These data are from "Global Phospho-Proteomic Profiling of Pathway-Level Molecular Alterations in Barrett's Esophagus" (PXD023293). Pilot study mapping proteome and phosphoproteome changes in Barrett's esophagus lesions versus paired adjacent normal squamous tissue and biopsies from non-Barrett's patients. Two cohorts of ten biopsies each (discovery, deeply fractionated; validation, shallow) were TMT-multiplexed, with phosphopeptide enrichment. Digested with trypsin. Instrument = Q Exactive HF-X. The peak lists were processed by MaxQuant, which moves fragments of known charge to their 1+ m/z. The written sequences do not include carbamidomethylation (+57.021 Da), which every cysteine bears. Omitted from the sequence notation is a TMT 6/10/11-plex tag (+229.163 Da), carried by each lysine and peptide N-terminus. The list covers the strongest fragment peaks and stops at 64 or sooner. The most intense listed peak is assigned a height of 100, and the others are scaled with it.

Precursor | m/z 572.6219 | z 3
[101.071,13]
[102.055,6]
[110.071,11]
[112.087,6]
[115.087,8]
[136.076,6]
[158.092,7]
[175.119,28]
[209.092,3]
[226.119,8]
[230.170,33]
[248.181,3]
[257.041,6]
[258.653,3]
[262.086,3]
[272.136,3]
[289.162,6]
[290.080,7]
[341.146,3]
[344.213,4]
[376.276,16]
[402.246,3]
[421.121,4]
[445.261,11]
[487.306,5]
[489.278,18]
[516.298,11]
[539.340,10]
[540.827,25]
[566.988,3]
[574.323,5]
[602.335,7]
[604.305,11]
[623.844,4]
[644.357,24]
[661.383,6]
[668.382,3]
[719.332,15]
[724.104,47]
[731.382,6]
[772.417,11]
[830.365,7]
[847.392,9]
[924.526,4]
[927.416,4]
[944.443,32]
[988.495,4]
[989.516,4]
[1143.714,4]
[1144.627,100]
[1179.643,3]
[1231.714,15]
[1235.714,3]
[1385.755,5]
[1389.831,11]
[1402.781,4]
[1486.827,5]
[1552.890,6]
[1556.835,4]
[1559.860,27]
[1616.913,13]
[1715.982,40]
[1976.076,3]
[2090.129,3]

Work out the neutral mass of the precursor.
Mass (neutral) 1714.844 Da, computed as (m/z − 1.00728) × 3.

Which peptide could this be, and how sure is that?
NTAGAQPQDDSIGGR
Match confidence: 99%
Runners-up: -

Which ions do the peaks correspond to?
Q immonium = 101.071, R-NH3 immonium = 112.087, y1-NH3 = 158.092, y1 = 175.119, whole tag = 230.170, y3-NH3 = 272.136, y3 = 289.162, PQD internal = 341.146, b1 = 344.213, y4 = 402.246, b2 = 445.261, y5 = 489.278, b3 = 516.298, y6 = 604.305, b5 = 644.357, y7 = 719.332, b6 = 772.417, y8-NH3 = 830.365, y8 = 847.392, y9-NH3 = 927.416, y9 = 944.443